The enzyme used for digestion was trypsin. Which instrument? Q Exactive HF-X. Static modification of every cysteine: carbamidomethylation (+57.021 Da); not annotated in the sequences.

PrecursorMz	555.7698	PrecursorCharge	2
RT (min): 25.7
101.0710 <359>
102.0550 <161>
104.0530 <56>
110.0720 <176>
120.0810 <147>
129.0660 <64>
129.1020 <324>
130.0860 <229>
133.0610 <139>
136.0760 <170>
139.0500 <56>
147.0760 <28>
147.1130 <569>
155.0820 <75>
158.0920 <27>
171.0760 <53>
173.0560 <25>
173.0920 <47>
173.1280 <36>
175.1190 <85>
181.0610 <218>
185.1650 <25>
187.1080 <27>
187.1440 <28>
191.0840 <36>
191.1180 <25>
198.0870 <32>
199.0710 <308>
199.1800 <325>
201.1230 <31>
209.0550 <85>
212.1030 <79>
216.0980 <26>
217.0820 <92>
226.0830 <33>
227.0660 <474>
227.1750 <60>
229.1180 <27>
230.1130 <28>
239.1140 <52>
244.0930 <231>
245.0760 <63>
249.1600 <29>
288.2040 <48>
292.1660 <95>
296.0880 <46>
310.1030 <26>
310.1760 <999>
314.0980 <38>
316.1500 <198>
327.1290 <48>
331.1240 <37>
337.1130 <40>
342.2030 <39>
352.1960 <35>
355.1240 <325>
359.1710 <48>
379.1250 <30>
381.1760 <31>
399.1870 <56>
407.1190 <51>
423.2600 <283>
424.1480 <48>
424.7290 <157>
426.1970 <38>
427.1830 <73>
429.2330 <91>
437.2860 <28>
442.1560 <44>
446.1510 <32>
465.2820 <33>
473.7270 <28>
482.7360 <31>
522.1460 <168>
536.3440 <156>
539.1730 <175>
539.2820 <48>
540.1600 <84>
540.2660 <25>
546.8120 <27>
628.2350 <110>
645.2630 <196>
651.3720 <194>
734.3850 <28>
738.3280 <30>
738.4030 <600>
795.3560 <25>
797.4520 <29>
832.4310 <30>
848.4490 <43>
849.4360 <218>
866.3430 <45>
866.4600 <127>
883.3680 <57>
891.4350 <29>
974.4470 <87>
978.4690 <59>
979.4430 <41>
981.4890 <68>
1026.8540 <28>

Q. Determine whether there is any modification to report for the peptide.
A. The answer is no.

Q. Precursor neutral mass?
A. The expression (m/z − 1.00728) × 2 evaluates to 1109.525 Da.

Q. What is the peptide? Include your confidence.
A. EDQSDLIYK [confident]

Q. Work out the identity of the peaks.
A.
  101.0710 immonium Q
  102.0550 a1
  129.1020 y1-H2O
  130.0860 y1-NH3
  136.0760 immonium Y
  147.1130 y1
  198.0870 int QS-H2O
  199.1800 int LI-CO
  201.1230 int DL-CO
  216.0980 int QS
  217.0820 a2
  227.0660 b2-H2O
  227.1750 int LI
  229.1180 int DL
  244.0930 int DQ
  245.0760 b2
  292.1660 y2-H2O
  310.1760 y2
  316.1500 int SDL
  331.1240 int DQS
  342.2030 int DLI
  355.1240 b3-H2O
  423.2600 y3
  424.7290 y7-H2O(2+)
  429.2330 int SDLI
  442.1560 b4-H2O
  446.1510 int DQSD
  482.7360 y8-NH3(2+)
  536.3440 y4
  651.3720 y5
  738.4030 y6
  848.4490 y7-H2O
  849.4360 y7-NH3
  866.4600 y7
  981.4890 y8

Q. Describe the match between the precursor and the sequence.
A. Expected m/z 555.7693; deviation +0.9 ppm.

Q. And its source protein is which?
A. Protein translocase subunit SecA 1 (secA1, P9WGP5, Mycobacterium tuberculosis), residues 402 to 410.

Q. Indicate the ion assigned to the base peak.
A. The peak at m/z 310.1760 is the ion y2, which here means the last 2 residues (YK), charge 1+.

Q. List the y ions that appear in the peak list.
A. y1, y2, y3, y4, y5, y6, y7 and y8.